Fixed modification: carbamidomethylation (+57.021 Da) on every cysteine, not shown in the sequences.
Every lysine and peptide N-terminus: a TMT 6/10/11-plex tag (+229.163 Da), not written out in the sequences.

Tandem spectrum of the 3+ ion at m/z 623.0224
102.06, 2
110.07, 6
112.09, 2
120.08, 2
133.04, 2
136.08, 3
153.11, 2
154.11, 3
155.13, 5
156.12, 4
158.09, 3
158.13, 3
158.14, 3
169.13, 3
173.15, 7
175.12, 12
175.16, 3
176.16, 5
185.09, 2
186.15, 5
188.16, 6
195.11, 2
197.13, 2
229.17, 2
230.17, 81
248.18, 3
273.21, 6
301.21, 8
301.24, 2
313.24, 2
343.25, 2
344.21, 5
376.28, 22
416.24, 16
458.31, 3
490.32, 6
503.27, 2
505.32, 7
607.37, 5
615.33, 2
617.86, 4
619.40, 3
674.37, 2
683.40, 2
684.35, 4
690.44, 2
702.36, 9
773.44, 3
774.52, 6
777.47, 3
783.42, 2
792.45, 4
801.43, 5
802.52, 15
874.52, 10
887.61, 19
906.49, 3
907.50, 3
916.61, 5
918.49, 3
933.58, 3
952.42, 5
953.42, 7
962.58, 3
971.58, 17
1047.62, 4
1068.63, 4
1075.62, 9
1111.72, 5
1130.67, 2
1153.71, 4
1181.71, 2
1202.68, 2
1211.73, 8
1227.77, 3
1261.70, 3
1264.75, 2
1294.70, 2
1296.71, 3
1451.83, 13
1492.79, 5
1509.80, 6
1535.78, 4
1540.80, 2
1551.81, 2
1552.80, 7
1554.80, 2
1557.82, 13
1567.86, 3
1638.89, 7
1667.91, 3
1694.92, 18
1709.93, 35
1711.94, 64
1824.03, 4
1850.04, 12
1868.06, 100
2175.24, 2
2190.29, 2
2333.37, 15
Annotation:
376.28	y1 +K
505.32	y2 +E
792.45	y4 +WT
906.49	y5 +N
1451.83	y8 +STK
301.21	b1 +A
416.24	b2 +D
503.27	b3 +S
1075.62	b6 +TKN
1261.70	b7 +W
273.21	a1
1047.62	a6
102.06	imm E
230.17	whole tag
907.50	y5 isotope
Likeliest peptide: ADSTKNWTEK, good
Mods: only the fixed ones
Formula: C74[13C]12H138N17[15N]3O25
Error: -0.1 ppm
Share of listed intensity explained: 24%
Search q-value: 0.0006
Protein's organism: Homo sapiens
Observed mass: 1866.045 Da
Order taken from the database: T4-K5

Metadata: Origin (species): Homo sapiens. Recorded for this sample: strain: iPSC line with NKX2-1 GFP and SFTPC tdTomato reporters; material: iPSC-derived alveolar epithelial type 2 cells; genotype: doxycycline-inducible KRAS G12D in AAVS1; extract: whole proteome; tmt mix: doxycycline vs vehicle. Digest: trypsin. The mass spectrometer used for acquisition was Q Exactive HF-X. Fragments with a clear isotope pattern were recalculated as singly charged ions.